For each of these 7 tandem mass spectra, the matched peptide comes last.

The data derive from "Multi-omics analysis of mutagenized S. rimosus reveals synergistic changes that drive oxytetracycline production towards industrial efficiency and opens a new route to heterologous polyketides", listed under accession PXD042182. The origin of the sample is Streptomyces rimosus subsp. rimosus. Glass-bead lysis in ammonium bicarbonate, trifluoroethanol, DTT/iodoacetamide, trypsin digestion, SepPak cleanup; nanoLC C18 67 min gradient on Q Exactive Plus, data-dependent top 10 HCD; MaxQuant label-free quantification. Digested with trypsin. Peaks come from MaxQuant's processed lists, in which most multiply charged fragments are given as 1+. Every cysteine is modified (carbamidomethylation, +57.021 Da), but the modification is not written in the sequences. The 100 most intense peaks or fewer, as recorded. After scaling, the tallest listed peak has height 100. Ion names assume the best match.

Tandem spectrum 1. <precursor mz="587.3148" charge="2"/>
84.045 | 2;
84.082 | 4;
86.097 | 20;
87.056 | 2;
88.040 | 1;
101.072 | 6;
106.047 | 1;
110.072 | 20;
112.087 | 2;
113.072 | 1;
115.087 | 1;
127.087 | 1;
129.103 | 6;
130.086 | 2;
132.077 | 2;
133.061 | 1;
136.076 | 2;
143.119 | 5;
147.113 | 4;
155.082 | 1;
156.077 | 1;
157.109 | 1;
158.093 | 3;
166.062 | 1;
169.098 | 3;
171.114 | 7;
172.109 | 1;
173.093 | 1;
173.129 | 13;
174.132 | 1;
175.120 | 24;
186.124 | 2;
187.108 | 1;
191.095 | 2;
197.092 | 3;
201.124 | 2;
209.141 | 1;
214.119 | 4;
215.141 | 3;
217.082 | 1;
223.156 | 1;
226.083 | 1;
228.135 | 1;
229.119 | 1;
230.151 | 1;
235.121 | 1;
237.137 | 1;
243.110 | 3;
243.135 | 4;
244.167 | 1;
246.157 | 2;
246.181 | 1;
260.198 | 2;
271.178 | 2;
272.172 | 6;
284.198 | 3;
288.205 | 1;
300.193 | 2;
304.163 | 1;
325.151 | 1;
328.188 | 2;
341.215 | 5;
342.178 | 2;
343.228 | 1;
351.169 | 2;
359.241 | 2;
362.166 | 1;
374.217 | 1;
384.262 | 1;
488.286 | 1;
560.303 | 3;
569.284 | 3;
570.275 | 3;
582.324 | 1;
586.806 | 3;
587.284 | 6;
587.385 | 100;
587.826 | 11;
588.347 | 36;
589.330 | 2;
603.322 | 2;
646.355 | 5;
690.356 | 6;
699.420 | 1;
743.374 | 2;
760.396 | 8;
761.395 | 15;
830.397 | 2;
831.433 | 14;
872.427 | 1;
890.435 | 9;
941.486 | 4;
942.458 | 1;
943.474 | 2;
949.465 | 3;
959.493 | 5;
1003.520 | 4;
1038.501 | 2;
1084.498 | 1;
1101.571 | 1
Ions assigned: 175.120 is y1; 246.157 is y2; 374.217 is y4; 603.322 is y6; 690.356 is y7; 761.395 is y8; 890.435 is y9; 1003.520 is y10; 171.114 is b2; 284.198 is b3; 157.109 is y1-H2O; 158.093 is y1-NH3; 872.427 is y9-H2O; 143.119 is a2; 84.045 is immonium E-H2O; 86.097 is immonium L/I; 101.072 is immonium Q; 112.087 is immonium R-NH3
Rank 1: AVIEASTQAGAR 0.99
Theoretical neutral mass: 1172.6149 Da
Matched intensity: 24%
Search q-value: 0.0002
Organism: Streptomyces rimosus

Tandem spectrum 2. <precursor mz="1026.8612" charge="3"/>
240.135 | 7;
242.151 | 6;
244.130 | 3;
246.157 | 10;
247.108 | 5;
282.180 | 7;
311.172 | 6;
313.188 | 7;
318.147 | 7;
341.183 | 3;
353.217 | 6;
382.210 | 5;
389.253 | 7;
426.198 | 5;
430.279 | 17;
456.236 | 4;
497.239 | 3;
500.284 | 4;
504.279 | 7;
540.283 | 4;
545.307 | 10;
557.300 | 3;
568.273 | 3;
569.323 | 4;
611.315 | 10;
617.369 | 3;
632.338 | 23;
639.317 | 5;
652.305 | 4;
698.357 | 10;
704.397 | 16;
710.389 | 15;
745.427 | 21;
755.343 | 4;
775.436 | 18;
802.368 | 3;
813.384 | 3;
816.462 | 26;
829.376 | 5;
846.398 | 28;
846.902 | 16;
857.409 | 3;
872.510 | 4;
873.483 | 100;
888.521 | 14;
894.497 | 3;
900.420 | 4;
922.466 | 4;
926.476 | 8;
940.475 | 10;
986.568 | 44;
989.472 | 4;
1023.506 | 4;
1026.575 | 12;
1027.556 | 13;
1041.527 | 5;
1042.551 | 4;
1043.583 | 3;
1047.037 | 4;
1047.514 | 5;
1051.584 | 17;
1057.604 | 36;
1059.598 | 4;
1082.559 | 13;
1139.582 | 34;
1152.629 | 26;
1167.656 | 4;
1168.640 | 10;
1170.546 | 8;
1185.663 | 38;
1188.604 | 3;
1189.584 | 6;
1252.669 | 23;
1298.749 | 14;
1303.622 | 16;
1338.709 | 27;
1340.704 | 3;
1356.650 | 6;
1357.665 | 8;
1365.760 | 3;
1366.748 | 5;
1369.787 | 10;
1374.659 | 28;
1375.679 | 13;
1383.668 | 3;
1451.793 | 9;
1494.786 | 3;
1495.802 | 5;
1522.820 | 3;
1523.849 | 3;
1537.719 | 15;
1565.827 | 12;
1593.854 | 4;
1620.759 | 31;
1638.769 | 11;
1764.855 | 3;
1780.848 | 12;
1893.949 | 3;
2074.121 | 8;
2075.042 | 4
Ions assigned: 246.157 is y2; 430.279 is y4; 545.307 is y5; 632.338 is y6; 745.427 is y7; 816.462 is y8; 873.483 is y9; 986.568 is y10; 1057.604 is y11; 1185.663 is y12; 1298.749 is y13; 1369.787 is y14; 611.315 is b7; 710.389 is b8; 940.475 is b10; 1041.527 is b11; 1188.604 is b12; 1303.622 is b13; 1374.659 is b14; 1537.719 is b15; 1638.769 is b16; 1780.848 is b18; 1167.656 is y12-H2O; 1168.640 is y12-NH3; 1523.849 is y16-H2O; 311.172 is b4-H2O; 922.466 is b10-H2O; 1023.506 is b11-H2O; 1356.650 is b14-H2O; 1620.759 is b16-H2O; 242.151 is internal-IQ; 244.130 is internal-TAA; 313.188 is internal-AIQ; 382.210 is internal-PGQV; 1357.665 is b14-H2O M+1
Rank 1: ALSGPGQVTETFDAYTAAIQALGALSDAIAR 0.99
Theoretical neutral mass: 3077.5669 Da
Matched intensity: 53%
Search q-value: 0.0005
Organism: Streptomyces rimosus

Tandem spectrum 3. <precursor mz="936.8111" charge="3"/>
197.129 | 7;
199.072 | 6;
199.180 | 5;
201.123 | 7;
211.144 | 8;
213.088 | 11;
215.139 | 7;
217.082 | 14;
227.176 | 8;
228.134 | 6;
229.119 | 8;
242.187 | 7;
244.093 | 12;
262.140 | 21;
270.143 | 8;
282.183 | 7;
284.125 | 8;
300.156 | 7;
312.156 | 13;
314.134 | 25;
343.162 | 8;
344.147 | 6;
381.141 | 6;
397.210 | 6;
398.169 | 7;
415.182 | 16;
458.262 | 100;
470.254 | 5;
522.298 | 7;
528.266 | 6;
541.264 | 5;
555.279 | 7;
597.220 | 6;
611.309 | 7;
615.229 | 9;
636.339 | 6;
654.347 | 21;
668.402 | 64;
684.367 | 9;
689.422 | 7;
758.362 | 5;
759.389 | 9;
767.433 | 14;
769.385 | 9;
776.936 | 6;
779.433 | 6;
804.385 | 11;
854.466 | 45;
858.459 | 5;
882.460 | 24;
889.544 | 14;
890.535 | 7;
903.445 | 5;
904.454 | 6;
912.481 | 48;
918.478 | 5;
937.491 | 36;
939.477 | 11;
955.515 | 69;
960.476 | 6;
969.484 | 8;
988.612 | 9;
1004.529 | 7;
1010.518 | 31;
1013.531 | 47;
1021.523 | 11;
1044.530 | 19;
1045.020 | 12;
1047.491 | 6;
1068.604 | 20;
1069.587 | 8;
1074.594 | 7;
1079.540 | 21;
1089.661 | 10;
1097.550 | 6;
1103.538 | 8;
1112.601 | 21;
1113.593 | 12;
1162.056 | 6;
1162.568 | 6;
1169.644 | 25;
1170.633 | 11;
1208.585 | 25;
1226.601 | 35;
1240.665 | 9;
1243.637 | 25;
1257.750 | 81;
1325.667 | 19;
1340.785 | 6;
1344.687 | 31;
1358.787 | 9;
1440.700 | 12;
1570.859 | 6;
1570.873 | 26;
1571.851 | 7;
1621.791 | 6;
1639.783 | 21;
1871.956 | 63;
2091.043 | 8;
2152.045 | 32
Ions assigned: 262.140 is y2; 458.262 is y4; 668.402 is y6; 854.466 is y8; 955.515 is y9; 1068.604 is y10; 1169.644 is y11; 211.144 is b2; 282.183 is b3; 397.210 is b4; 555.279 is b6; 654.347 is b7; 767.433 is b8; 882.460 is b9; 939.477 is b10; 1010.518 is b11; 1097.550 is b12; 1226.601 is b13; 1325.667 is b14; 1440.700 is b15; 1639.783 is b17; 779.433 is y7-H2O; 636.339 is b7-H2O; 1079.540 is b12-H2O; 1208.585 is b13-H2O; 1621.791 is b17-H2O; 197.129 is internal-PV; 199.072 is internal-SE-H2O; 201.123 is internal-TV; 215.139 is internal-TI; 217.082 is internal-SE; 229.119 is internal-LD; 244.093 is internal-DQ; 284.125 is internal-PAD; 312.156 is internal-PVD; 343.162 is internal-VDQ; 344.147 is internal-EVD; 541.264 is internal-PADGTV
Rank 1: LPADGTVLDGASEVDQATITGEPLPVDK 0.98
Theoretical neutral mass: 2807.4076 Da
Matched intensity: 46%
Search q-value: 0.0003
Organism: Streptomyces rimosus

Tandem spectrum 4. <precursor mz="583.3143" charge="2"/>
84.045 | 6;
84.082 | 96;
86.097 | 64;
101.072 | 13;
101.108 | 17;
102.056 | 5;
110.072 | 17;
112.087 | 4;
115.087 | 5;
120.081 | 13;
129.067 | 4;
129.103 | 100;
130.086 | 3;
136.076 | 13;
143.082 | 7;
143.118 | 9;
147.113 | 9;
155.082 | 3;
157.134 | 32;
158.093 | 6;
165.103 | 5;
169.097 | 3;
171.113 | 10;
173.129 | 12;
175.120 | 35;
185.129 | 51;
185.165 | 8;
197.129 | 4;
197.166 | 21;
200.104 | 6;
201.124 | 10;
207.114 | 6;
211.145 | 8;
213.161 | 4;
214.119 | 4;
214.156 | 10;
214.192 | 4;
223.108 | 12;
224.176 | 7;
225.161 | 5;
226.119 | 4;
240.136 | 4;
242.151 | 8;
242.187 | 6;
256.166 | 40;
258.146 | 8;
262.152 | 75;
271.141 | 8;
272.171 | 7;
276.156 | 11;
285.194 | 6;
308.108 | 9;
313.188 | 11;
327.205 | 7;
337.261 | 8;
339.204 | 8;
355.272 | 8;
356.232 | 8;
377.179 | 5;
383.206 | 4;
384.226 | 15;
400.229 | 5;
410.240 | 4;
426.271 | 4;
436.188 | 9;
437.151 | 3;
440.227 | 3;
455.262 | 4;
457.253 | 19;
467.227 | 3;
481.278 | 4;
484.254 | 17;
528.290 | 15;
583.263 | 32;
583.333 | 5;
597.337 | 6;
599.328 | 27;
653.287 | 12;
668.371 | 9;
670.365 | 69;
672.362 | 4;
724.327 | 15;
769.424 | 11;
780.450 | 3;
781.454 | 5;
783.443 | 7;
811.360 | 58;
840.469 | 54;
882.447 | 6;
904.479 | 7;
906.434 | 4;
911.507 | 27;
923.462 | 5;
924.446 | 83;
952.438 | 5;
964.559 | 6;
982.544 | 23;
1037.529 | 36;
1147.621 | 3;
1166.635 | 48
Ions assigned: 175.120 is y1; 262.152 is y2; 377.179 is y3; 653.287 is y5; 724.327 is y6; 811.360 is y7; 924.446 is y8; 1037.529 is y9; 242.187 is b2; 355.272 is b3; 904.479 is b8; 158.093 is y1-NH3; 906.434 is y8-H2O; 224.176 is b2-H2O; 225.161 is b2-NH3; 337.261 is b3-H2O; 101.108 is a1; 214.192 is a2; 84.045 is immonium E-H2O; 84.082 is immonium K-NH3; 86.097 is immonium L/I; 102.056 is immonium E; 112.087 is immonium R-NH3; 120.081 is immonium F
Rank 1: KLLSAFEDSR 0.99
Theoretical neutral mass: 1164.6139 Da
Matched intensity: 37%
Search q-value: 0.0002
Organism: Streptomyces rimosus

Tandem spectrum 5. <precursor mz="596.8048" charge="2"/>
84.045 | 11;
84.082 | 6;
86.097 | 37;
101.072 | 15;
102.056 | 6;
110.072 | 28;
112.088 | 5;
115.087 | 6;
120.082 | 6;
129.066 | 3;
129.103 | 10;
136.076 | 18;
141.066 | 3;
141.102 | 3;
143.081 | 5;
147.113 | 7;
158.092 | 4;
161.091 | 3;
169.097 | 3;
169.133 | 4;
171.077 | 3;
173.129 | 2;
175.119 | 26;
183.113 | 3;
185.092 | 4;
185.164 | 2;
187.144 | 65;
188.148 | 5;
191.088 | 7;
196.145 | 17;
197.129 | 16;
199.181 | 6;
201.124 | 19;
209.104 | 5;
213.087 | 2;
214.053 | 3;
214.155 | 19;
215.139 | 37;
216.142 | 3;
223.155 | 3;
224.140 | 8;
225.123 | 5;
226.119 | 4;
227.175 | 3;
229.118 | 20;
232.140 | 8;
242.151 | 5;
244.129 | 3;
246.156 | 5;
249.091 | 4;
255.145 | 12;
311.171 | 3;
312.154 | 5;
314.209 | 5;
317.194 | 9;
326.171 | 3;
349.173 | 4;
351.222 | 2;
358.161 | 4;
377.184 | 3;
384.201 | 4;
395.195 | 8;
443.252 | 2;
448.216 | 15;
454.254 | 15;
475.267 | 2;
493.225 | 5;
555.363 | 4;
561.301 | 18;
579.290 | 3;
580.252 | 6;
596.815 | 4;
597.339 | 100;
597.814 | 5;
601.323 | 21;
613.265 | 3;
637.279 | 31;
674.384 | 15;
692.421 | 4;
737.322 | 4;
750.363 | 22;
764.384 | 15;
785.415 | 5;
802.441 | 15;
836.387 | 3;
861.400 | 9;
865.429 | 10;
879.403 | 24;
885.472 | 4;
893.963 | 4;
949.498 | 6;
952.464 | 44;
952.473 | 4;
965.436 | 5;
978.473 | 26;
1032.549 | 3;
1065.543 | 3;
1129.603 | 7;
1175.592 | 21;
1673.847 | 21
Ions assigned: 147.113 is y1; 349.173 is y3; 493.225 is y5; 580.252 is y6; 637.279 is y7; 750.363 is y8; 879.403 is y9; 978.473 is y10; 215.139 is b2; 314.209 is b3; 443.252 is b4; 129.103 is y1-H2O; 244.129 is y2-H2O; 861.400 is y9-H2O; 197.129 is b2-H2O; 187.144 is a2; 84.045 is immonium E-H2O; 84.082 is immonium K-NH3; 86.097 is immonium L/I; 102.056 is immonium E; 188.148 is a2 M+1; 216.142 is b2 M+1
Rank 1: TLVELGSGSSDK 0.99
Theoretical neutral mass: 1191.5983 Da
Matched intensity: 32%
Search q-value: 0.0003
Organism: Streptomyces rimosus

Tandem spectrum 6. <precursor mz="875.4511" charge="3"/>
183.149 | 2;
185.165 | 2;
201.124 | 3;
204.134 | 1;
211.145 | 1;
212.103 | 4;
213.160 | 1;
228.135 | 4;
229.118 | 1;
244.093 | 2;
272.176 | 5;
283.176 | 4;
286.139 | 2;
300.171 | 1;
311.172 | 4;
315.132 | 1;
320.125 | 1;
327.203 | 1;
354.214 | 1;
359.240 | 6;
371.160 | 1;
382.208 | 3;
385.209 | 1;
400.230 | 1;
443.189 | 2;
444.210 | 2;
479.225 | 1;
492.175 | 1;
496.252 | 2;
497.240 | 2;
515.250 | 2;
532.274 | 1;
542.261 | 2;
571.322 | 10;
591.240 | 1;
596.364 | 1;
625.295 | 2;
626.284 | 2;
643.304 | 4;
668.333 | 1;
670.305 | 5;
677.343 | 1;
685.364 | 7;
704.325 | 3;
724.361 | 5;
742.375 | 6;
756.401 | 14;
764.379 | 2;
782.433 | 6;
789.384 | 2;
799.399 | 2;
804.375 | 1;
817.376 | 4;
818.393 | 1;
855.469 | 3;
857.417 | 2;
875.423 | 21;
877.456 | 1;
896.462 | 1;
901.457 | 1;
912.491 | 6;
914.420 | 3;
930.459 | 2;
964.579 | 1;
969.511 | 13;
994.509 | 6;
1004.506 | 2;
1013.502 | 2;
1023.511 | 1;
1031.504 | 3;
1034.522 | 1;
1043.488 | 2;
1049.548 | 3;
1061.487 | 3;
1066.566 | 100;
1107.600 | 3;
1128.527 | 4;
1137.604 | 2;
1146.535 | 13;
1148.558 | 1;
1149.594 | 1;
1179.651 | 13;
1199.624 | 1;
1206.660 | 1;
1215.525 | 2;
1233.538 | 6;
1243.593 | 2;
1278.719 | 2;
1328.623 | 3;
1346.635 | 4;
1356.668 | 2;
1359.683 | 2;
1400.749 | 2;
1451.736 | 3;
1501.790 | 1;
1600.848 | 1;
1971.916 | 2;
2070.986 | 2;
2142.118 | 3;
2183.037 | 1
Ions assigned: 359.240 is y3; 571.322 is y5; 685.364 is y6; 756.401 is y7; 855.469 is y8; 912.491 is y9; 969.511 is y10; 1066.566 is y11; 1179.651 is y12; 1278.719 is y13; 782.433 is y16^2+; 201.124 is b2; 444.210 is b4; 515.250 is b5; 643.304 is b6; 742.375 is b7; 799.399 is b8; 914.420 is b9; 1061.487 is b10; 1233.538 is b12; 1346.635 is b13; 668.333 is y6-NH3; 1049.548 is y11-NH3; 497.240 is b5-H2O; 625.295 is b6-H2O; 626.284 is b6-NH3; 724.361 is b7-H2O; 1043.488 is b10-H2O; 1215.525 is b12-H2O; 1328.623 is b13-H2O; 183.149 is internal-LP-CO; 185.165 is internal-LV-CO; 211.145 is internal-LP; 212.103 is internal-NP; 213.160 is internal-LV; 228.135 is internal-QV; 244.093 is internal-DQ; 286.139 is internal-DGL; 311.172 is internal-PGGV; 315.132 is internal-DQA; 320.125 is internal-GDF; 382.208 is internal-VANP; 385.209 is internal-DGLV; 443.189 is internal-DQAQ; 496.252 is internal-PGGVAN
Rank 1: TVDQAQVGDFDGLVLPGGVANPDALR 0.99
Theoretical neutral mass: 2623.3242 Da
Matched intensity: 67%
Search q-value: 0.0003
Organism: Streptomyces rimosus

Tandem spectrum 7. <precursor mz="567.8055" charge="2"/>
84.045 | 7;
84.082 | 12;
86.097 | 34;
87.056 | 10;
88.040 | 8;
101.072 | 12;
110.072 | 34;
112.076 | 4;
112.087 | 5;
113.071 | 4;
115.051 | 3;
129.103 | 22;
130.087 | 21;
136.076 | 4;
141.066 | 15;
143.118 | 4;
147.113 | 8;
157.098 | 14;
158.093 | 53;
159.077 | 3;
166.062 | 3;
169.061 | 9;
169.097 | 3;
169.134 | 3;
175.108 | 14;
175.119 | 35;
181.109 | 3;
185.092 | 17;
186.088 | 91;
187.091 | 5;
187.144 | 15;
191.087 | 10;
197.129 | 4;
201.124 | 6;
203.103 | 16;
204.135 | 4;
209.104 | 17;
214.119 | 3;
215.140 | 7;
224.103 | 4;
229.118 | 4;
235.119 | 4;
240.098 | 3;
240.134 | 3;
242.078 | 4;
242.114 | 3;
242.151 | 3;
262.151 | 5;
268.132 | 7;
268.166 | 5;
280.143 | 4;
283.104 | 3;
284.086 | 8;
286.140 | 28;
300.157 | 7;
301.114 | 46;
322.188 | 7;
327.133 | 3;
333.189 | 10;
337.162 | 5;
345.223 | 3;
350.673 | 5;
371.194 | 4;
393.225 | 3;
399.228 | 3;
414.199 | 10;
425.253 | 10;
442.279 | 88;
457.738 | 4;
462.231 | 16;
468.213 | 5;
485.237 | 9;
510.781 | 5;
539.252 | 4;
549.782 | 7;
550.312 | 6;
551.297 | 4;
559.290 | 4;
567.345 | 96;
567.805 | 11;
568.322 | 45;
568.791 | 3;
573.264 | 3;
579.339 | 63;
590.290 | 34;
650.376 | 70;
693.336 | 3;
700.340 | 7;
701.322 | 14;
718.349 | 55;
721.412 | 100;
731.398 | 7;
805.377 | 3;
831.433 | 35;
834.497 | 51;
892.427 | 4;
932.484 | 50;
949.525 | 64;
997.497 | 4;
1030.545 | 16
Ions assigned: 175.119 is y1; 345.223 is y3; 442.279 is y4; 579.339 is y5; 650.376 is y6; 721.412 is y7; 834.497 is y8; 949.525 is y9; 510.781 is y10^2+; 186.088 is b2; 301.114 is b3; 414.199 is b4; 485.237 is b5; 693.336 is b7; 425.253 is y4-NH3; 169.061 is b2-NH3; 283.104 is b3-H2O; 284.086 is b3-NH3; 468.213 is b5-NH3; 539.252 is b6-NH3; 87.056 is a1; 158.093 is a2; 559.290 is prec-NH3^2+; 567.805 is prec^2+; 169.097 is internal-PA; 181.109 is internal-AH-CO; 201.124 is internal-DL-CO; 209.104 is internal-AH; 229.118 is internal-DL; 235.119 is internal-HP; 268.166 is internal-PAV; 280.143 is internal-AAH; 300.157 is internal-ADL; 371.194 is internal-ADLA; 393.225 is internal-LAAH; 86.097 is immonium L/I; 88.040 is immonium D; 110.072 is immonium H; 112.087 is immonium R-NH3; 187.091 is b2 M+1
Rank 1: NADLAAHPAVR 0.99
Theoretical neutral mass: 1133.5942 Da
Matched intensity: 55%
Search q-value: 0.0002
Organism: Streptomyces rimosus